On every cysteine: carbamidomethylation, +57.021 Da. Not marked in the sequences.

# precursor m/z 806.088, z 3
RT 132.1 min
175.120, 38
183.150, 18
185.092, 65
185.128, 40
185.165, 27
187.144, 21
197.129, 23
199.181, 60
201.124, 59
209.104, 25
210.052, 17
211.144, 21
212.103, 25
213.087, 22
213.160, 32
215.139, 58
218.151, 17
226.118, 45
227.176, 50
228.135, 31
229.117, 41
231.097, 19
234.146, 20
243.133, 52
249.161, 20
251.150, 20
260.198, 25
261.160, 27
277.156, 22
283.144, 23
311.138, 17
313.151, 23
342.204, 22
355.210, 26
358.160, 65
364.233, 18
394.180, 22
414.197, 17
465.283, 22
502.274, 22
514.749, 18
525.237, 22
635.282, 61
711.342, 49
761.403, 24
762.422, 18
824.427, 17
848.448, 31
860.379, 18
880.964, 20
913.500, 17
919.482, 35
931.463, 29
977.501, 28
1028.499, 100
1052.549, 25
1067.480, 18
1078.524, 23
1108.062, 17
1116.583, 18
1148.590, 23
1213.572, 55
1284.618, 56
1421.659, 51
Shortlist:
1. SPQTEIILLHAGQPWNEFHAK (prob. 0.99)
Elemental formula: C111H166N30O31; Theoretical neutral mass: 2415.2335 Da; Intensity explained: 37%; Bond coverage: 12 of 20; From protein: FErroChelatase-Like (fecl-1, G5EBW5); Protein positions: 27-47; Species: Caenorhabditis elegans; Observed mass: 2415.242 Da
Peak assignments:
175.120, 38 ?
183.150, 18 ?
185.092, 65 b2+
185.128, 40 ?
185.165, 27 ?
187.144, 21 ?
197.129, 23 ?
199.181, 60 ?
201.124, 59 y2-NH3+
209.104, 25 ?
210.052, 17 ?
211.144, 21 ?
212.103, 25 ?
213.087, 22 ?
213.160, 32 ?
215.139, 58 ?
218.151, 17 y2+
226.118, 45 ?
227.176, 50 ?
228.135, 31 ?
229.117, 41 ?
231.097, 19 ?
234.146, 20 ?
243.133, 52 y4-NH3++
249.161, 20 ?
251.150, 20 ?
260.198, 25 ?
261.160, 27 ?
277.156, 22 ?
283.144, 23 ?
311.138, 17 ?
313.151, 23 b3+
342.204, 22 ?
355.210, 26 y3+
358.160, 65 ?
364.233, 18 LLH internal
394.180, 22 ?
414.197, 17 b4+
465.283, 22 ?
502.274, 22 y4+
514.749, 18 y8++
525.237, 22 b5-H2O+
635.282, 61 ?
711.342, 49 y12++
761.403, 24 ?
762.422, 18 ?
824.427, 17 y14++
848.448, 31 ?
860.379, 18 ?
880.964, 20 y15++
913.500, 17 ?
919.482, 35 ?
931.463, 29 ?
977.501, 28 ?
1028.499, 100 y8+
1052.549, 25 y18++
1067.480, 18 ?
1078.524, 23 ?
1108.062, 17 y19-NH3++
1116.583, 18 y19++
1148.590, 23 ?
1213.572, 55 y10+
1284.618, 56 y11+
1421.659, 51 y12+

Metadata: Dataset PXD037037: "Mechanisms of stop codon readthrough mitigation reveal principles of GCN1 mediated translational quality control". The study's record names Caenorhabditis elegans and Homo sapiens. enzyme=trypsin. Setup: Q Exactive HF, HCD.